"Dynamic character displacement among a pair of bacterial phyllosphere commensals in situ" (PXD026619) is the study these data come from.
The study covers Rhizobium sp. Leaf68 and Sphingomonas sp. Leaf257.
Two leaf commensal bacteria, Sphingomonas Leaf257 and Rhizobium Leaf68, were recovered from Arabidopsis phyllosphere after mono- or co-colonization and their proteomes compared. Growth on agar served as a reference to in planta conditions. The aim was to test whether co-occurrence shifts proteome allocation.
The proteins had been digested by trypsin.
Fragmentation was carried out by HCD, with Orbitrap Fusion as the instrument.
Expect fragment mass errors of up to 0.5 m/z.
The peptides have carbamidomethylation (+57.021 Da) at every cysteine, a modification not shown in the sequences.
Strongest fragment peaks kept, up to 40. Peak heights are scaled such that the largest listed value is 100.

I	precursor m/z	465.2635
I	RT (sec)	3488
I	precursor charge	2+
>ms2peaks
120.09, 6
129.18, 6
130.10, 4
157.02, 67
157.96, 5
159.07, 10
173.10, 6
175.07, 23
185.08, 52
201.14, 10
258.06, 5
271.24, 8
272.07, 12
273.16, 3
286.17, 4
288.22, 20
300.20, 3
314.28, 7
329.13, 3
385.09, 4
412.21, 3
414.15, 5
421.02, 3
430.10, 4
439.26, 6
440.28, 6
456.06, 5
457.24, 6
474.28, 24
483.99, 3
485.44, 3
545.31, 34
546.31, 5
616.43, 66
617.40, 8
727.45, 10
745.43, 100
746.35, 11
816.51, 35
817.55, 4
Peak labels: 175.07 [y1 +R]; 288.22 [y2 +L]; 474.28 [y3 +W]; 545.31 [y4 +A]; 616.43 [y5 +A]; 745.43 [y6 +E]; 816.51 [y7 +A]; 185.08 [b2 +LA]; 314.28 [b3 +E]; 385.09 [b4 +A]; 271.24 [y2-NH3]; 457.24 [y3-NH3]; 286.17 [a3]; 157.02 [a2 or y1-H2O]; 727.45 [y6-H2O or a7]; 159.07 [imm. W]; 546.31 [y4 iso1]; 617.40 [y5 iso1]; 746.35 [y6 iso1]; 817.55 [y7 iso1]
Top candidate: LAEAAWLR
Confidence: 0.99
PTMs: none
Mass error: -0.6 ppm
Protein: Bifunctional NAD(P)H-hydrate repair enzyme (nnrE, A0A147J392)
Location: 140-147
Measured neutral mass: 928.512 Da